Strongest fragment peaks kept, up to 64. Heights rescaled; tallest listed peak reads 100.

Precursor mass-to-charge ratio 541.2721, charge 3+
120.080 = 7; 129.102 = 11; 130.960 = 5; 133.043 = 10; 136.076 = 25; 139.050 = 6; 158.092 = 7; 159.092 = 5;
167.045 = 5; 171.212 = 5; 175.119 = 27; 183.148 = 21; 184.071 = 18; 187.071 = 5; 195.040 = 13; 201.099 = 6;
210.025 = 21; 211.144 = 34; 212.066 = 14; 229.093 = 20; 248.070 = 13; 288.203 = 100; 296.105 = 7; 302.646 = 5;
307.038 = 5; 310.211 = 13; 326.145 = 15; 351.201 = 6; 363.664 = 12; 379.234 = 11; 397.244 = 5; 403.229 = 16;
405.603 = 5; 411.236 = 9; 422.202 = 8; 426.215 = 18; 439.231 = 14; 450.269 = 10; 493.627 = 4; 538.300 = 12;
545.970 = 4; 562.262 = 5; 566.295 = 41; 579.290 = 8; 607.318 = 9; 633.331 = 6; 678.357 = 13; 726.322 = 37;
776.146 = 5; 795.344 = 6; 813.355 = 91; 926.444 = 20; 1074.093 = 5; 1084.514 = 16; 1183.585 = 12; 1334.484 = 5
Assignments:
  175.119 y1
  288.203 y2
  403.229 y3
  566.295 y4
  726.322 y5
  363.664 y5 2+
  813.355 y6
  926.444 y7
  1084.514 y9
  1183.585 y10
  229.093 b2
  326.145 b3
  439.231 b4
  538.300 b5
  158.092 y1-NH3
  795.344 y6-H2O
  212.066 b2-NH3
  422.202 b4-NH3
  607.318 b6-H2O
  678.357 b7-H2O
  201.099 a2
  411.236 a4
  183.148 internal-PL-CO
  211.144 internal-PL
  248.070 internal-SC[+57.0215]
  310.211 internal-PLV
  397.244 internal-PLVS
  133.043 imm C(cam)
  136.076 imm Y
Hits:
1) NNPLVSALSC[+57.0215]YDLR, very strong, 99%
Elemental formula: C69H112N20O23S; Precursor error: +0.9 ppm; Intensity explained: 75%; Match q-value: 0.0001; Observed mass: 1620.794 Da; Residues the ladder does not order: S6-A7

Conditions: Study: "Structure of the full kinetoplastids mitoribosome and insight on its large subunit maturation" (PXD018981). The study covers Leishmania tarentolae and Trypanosoma cruzi cruzi. Proteolysis was carried out with trypsin. The mass spectrometer used for acquisition was Q Exactive.